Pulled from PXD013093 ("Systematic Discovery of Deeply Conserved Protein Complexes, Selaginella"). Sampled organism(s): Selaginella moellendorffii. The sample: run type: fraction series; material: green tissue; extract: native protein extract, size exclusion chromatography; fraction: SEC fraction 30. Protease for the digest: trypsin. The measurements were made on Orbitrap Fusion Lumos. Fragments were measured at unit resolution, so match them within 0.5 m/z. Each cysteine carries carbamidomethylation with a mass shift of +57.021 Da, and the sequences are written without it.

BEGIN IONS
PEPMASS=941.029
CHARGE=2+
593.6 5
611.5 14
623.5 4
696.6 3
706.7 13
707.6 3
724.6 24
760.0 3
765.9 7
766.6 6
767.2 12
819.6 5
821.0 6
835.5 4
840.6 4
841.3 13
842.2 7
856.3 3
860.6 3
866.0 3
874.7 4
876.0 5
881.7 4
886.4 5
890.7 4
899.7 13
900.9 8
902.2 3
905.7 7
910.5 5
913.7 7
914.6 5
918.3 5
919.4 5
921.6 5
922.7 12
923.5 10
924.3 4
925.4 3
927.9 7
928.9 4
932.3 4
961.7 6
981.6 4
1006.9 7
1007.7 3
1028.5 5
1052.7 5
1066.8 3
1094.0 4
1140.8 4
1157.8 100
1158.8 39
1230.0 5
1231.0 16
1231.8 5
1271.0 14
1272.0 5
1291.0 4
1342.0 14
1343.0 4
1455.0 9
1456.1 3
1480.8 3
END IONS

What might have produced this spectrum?
#1 TPEVIALPIQGGNPAYLK	0.99

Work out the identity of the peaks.
- 593.6: b6-H2O
- 611.5: b6
- 696.6: a7
- 706.7: b7-H2O
- 707.6: b7-H2O iso1
- 724.6: b7
- 819.6: y8
- 1140.8: y11-NH3
- 1157.8: y11
- 1158.8: y11 iso1
- 1271.0: y12
- 1272.0: y12 iso1
- 1291.0: b13
- 1342.0: y13
- 1343.0: y13 iso1
- 1455.0: y14
- 1456.1: y14 iso1

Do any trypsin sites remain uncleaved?
None were missed.

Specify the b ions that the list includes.
b6, b7 and b13.

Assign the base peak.
m/z 1157.8, ion y11, the last 11 residues (PIQGGNPAYLK), charge 1+.